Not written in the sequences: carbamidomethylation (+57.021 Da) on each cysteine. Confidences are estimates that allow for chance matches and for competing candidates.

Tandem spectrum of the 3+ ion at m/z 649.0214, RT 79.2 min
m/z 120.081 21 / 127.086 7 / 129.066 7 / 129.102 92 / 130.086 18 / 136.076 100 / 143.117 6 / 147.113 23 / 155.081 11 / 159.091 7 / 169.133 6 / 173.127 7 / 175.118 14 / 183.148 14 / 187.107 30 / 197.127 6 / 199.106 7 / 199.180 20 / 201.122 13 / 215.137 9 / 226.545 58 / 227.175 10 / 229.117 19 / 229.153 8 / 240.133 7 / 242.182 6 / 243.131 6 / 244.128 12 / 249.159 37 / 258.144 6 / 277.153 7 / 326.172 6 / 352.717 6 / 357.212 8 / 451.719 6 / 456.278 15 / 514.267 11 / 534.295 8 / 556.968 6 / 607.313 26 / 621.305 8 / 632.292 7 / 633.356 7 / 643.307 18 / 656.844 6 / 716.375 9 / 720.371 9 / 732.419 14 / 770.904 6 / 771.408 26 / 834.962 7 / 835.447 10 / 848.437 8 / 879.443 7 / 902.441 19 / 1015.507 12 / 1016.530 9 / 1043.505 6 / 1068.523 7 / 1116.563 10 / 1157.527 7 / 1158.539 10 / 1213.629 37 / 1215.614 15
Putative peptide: YLKEVVPTLMKEFGYK
Posterior probability: 99%
Competing matches: none close
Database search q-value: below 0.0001
Measured neutral mass: 1944.042 Da
Labelled peaks:
y1+ 147.113
y4+ 514.267
y5+ 643.307
y6+ 771.408
y7+ 902.441
y7++ 451.719
y9+ 1116.563
y10+ 1213.629
y10++ 607.313
y11++ 656.844
y13++ 770.904
y14++ 834.962
y14+++ 556.968
b2+ 277.153
b4+ 534.295
b5+ 633.356
b6+ 732.419
y1-H2O+ 129.102
y1-NH3+ 130.086
a2+ 249.159
internal-VP-CO 169.133
internal-VP 197.127
internal-PT 199.106
internal-EV-CO 201.122
internal-TL 215.137
internal-EV 229.117
internal-KE-H2O 240.133
internal-KE 258.144
internal-KEV 357.212
internal-KEVV 456.278
immonium F 120.081
immonium Y 136.076

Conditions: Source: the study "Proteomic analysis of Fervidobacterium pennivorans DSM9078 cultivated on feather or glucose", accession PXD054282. Sample species: Fervidobacterium pennivorans DSM 9078. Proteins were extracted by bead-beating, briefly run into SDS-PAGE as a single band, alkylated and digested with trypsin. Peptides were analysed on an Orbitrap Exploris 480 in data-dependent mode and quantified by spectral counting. Conditions of this sample: strain: DSM 9078; genome: CP003260. The digesting enzyme was trypsin. What were the spectra measured on? Orbitrap Exploris 480.